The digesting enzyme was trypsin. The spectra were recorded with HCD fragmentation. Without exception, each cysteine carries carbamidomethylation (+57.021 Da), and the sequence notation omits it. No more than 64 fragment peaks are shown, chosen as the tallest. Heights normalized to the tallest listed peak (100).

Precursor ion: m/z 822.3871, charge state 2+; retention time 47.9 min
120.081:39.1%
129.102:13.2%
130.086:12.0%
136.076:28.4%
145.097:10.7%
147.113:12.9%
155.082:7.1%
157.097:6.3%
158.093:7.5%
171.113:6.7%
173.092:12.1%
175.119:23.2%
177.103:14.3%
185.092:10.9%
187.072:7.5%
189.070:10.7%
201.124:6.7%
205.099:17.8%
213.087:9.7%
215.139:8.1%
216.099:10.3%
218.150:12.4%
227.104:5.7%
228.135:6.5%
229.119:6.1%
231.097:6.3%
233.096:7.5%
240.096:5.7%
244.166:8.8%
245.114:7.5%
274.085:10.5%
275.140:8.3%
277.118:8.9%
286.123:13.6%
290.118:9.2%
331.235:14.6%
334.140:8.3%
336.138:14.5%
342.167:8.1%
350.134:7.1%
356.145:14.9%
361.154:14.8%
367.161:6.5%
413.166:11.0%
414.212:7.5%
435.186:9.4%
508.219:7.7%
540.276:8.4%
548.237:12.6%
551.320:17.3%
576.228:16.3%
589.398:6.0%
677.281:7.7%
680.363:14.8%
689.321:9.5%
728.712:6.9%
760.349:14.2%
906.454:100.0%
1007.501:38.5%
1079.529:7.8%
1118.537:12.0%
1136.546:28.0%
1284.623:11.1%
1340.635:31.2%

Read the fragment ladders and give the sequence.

The precursor at m/z 822.3871 with charge 2+ has a neutral mass of 1642.760 Da.

y ladder, read from the C-terminal end, beginning with water plus a proton (19.018):
y1 147.113: +128.095 = K
y2 218.150: +71.037 = A
y3 331.235: +113.085 = L/I
y5 551.320: +220.085 = a gap (could be G + Y, in either order)
y6 680.363: +129.043 = E
y8 906.454: +226.091 = a gap (could be E + P, in either order)
y9 1007.501: +101.047 = T
y10 1136.546: +129.045 = E
y12 1340.635: +204.089 = a gap (could be F + G, in either order)
From the final y ion to the whole peptide (MH+): 303.13 = a gap (could be M(+15.99) + R, in either order)

b ladder, read from the N-terminal end, beginning with a proton (1.007):
b2 173.092: +172.085 = a gap (could be A + T, in either order)
b4 361.154: +188.062 = a gap (could be G + M, or S + T, in either order)
b5 508.219: +147.065 = F

Given the precursor mass, the b ion at 173.092 and the y ion at 1340.635 break bonds that are 131.05 apart: M
Given the precursor mass, the b ion at 361.154 and the y ion at 1340.635 break bonds that are 57.01 apart: G

Sequence with mass gaps: <172.085>MGFET<226.091>E<220.085>LAK. Any L could be I.

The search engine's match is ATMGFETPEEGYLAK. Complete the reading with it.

172.085: AT, 172.085 by calculation
226.091: PE, 226.095 by calculation
220.085: GY, 220.085 by calculation
The whole peptide comes to 1642.755 Da, against 1642.760 measured.

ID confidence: 99%
Fragment ions:
  120.081 imm(F)
  129.102 y1-H2O
  130.086 y1-NH3
  136.076 imm(Y)
  145.097 a2
  147.113 y1
  155.082 b2-H2O
  173.092 b2
  177.103 int. GF-CO
  187.072 int. EG
  189.070 int. MG
  201.124 y2-NH3
  205.099 int. GF
  213.087 int. ET-H2O
  218.150 y2
  227.104 int. PE
  231.097 int. ET
  233.096 int. TM
  277.118 int. FE
  286.123 b3-H2O
  290.118 int. TMG
  331.235 y3
  334.140 int. GFE
  336.138 int. MGF
  350.134 int. EGY
  356.145 int. PEE
  361.154 b4
  413.166 int. PEEG
  435.186 int. GFET
  508.219 b5
  551.320 y5
  576.228 int. PEEGY
  680.363 y6
  906.454 y8
  1007.501 y9
  1118.537 y10-H2O
  1136.546 y10
  1340.635 y12